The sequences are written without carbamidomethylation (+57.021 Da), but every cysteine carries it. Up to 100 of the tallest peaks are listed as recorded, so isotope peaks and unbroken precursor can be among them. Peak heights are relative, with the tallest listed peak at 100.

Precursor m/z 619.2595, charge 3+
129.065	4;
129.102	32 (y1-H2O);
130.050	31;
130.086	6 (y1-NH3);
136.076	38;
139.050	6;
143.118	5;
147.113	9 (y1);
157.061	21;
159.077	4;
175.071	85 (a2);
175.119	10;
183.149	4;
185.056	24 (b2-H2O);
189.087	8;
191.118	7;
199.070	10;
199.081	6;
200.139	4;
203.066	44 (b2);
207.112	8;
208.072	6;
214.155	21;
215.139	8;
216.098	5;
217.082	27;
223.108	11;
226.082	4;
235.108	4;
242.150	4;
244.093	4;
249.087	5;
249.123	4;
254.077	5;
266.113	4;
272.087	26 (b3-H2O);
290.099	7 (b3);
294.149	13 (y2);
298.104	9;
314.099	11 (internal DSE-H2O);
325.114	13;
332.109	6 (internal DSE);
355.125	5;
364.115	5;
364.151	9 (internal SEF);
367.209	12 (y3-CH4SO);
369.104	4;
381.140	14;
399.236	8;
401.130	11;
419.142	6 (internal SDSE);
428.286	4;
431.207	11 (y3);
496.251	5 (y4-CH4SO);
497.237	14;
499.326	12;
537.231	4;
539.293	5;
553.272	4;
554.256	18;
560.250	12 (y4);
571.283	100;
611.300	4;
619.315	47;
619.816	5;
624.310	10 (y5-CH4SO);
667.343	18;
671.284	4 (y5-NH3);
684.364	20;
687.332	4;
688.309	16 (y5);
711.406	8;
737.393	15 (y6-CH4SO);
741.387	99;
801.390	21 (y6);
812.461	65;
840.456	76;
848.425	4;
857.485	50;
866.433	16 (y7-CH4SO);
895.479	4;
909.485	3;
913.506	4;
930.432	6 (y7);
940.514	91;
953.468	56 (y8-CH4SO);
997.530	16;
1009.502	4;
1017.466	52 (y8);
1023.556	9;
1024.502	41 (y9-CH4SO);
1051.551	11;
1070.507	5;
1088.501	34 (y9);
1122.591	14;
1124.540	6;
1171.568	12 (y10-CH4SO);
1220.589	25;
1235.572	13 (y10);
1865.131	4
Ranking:
  DSSDSEFASEIQEHM[Oxidation]K: 0.99
Theoretical neutral mass: 1854.7578 Da
Precursor error: -0.6 ppm
Explained intensity: 36%
Cleavages seen: 12 of 15
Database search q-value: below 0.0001
Neutral mass: 1854.757 Da
Order not fixed by the main ion series: D1-S2, D4-E6

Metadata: Material from Schistosoma mansoni was analysed. Proteins were proteolysed with trypsin.